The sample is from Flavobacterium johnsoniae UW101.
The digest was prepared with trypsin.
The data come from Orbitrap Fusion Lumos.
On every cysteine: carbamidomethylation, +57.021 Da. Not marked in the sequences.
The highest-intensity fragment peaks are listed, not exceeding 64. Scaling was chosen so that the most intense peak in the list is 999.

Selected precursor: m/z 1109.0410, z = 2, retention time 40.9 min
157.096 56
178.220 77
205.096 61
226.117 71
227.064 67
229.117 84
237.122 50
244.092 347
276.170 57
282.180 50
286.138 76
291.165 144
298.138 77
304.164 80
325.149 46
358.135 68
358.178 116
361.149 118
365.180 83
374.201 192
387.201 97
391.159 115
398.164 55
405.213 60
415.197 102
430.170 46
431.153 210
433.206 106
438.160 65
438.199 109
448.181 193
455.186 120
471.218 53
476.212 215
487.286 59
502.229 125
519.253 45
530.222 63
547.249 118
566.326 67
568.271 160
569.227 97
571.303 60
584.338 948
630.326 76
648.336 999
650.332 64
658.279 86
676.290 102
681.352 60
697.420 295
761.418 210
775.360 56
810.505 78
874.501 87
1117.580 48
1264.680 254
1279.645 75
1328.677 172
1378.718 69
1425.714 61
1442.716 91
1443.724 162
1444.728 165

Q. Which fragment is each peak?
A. y3 +GSK at 291.165; y4 +M[+15.9949] at 438.199; y6 +PL at 648.336; y7 +L at 761.418; y8 +I at 874.501; y10 +NE at 1117.580; y12 +PN at 1328.677; y13 +N at 1442.716; b2 +DQ at 244.092; b3 +F at 391.159; b4 +G at 448.181; b5 +V at 547.249; b6 +E at 676.290; b7 +V at 775.360; y4-CH4SO at 374.201; y5-CH4SO at 487.286; y6-CH4SO at 584.338; y6-H2O at 630.326; y7-CH4SO at 697.420; y8-CH4SO at 810.505; y12-CH4SO at 1264.680; y13-CH4SO at 1378.718; b2-NH3 at 227.064; b4-H2O at 430.170; b4-NH3 at 431.153; b5-NH3 at 530.222; b6-H2O at 658.279; a5 at 519.253; int. GV at 157.096; int. FG at 205.096; int. VE at 229.117; int. GVE at 286.138; int. FGV at 304.164; int. NNE at 358.135; int. PLM[+15.9949] at 358.178; int. PLM[+15.9949]G at 415.197; int. FGVE at 433.206; int. PNNE at 455.186; int. NNEI at 471.218; int. PLM[+15.9949]GS at 502.229; int. PNNEI at 568.271; int. PNNEIL at 681.352

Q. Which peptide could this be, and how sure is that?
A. {"DQFGVEVNPNNEILPLM[+15.9949]GSK": 0.99}

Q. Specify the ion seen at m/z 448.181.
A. The annotation at m/z 448.181 is b4, which stands for the first 4 residues (DQFG), charge 1+.

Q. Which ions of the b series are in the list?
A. b2, b3, b4, b5, b6 and b7.